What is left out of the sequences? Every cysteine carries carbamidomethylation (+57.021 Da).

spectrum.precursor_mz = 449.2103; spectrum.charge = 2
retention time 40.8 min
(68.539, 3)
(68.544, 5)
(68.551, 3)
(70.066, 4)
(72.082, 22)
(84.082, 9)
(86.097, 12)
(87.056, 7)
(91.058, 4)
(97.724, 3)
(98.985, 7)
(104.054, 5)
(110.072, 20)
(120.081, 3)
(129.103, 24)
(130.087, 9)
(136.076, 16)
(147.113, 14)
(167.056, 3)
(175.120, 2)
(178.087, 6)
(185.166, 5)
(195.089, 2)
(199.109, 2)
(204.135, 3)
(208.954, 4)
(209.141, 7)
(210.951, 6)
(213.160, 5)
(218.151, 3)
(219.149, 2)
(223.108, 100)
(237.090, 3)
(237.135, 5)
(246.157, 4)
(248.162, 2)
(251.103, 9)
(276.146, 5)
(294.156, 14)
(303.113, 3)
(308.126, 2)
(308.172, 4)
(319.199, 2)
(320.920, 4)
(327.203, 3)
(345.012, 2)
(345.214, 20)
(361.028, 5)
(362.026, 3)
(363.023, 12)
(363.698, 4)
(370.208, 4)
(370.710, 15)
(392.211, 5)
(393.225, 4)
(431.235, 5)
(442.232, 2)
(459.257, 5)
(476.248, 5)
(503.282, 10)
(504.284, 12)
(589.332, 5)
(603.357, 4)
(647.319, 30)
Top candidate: SYGMNPTK (confidence 0.99)
Mods: none; Calculated monoisotopic mass: 896.4062 Da; Error: -0.2 ppm; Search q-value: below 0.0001
Fragment matches:
ion	m/z
y1	147.113
y2	248.162
y3	345.214
y4	459.257
y6	647.319
b2	251.103
b3	308.126
y1-H2O	129.103
y1-NH3	130.087
y3-H2O	327.203
y4-NH3	442.232
a2	223.108
internal-PT	199.109
internal-GMN	303.113
immonium P	70.066
immonium K-NH3	84.082
immonium N	87.056
immonium M	104.054
immonium Y	136.076
Likely interfering peptide: GVHVPSTAK (2+, m/z 448.25): y2 218.151, b3 294.156, y3 319.199, b4 393.225, y5 503.282

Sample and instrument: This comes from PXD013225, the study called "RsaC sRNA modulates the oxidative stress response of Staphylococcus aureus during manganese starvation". In terms of species, the sample is from Staphylococcus aureus. Cytoplasmic protein extracts from cells grown 6 h, trypsin digestion, label-free spectral count nanoLC-MS/MS (TripleTOF 5600 or Q Exactive), in triplicate. Sample conditions: material: cytoplasmic proteins; method: label-free nanoLC-MS/MS. Protein cleavage by trypsin.